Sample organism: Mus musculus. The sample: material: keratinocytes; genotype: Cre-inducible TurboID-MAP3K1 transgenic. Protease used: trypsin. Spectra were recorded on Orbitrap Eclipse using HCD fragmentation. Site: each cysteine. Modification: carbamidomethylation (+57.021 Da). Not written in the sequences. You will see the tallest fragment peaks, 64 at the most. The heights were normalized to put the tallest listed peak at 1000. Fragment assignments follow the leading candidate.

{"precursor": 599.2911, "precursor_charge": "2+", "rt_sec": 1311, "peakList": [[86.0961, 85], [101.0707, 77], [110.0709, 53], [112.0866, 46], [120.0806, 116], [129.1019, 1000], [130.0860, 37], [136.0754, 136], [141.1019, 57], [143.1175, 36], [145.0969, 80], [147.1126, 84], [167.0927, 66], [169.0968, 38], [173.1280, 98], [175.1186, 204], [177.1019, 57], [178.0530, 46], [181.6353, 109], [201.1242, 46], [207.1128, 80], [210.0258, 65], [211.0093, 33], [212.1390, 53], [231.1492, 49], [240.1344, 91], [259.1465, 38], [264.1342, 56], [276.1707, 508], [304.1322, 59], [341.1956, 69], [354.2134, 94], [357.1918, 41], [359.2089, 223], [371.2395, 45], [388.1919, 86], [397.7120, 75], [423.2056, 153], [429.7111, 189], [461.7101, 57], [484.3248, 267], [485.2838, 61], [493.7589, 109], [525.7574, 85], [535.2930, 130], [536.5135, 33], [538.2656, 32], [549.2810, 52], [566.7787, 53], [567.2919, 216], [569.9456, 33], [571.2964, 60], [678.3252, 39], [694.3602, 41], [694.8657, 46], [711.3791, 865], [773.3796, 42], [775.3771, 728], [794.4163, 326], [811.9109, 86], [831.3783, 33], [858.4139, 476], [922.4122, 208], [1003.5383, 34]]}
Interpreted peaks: immonium L/I (86.0961), immonium R-NH3 (112.0866), immonium F (120.0806), y1 (175.1186), b2-NH3 (259.1465), b2 (276.1707), b3-CH4SO (359.2089), y6++ (388.1919), b3 (423.2056), y7-CH4SO++ (429.7111), y7++ (461.7101), y4-CH4SO (485.2838), y8-CH4SO++ (493.7589), y8++ (525.7574), y4 (549.2810), precursor-CH4SO++ (567.2919), y5 (678.3252), y6-CH4SO (711.3791), y6 (775.3771), y7-CH4SO (858.4139), y7 (922.4122)
Proposed sequence: FKM(+15.99)PEM(+15.99)NIR
Est. probability: 0.99
Modified residues: oxidation on M3 and oxidation on M6
Chemical formula: C51H84N14O15S2
Calculated mass: 1196.5682 Da
Mass error: -0.5 ppm
Share of listed intensity explained: 53%
Bond coverage: 6 of 8
Species: Mus musculus
Neutral mass: 1196.568 Da
Residues the ladder does not order: M6-I8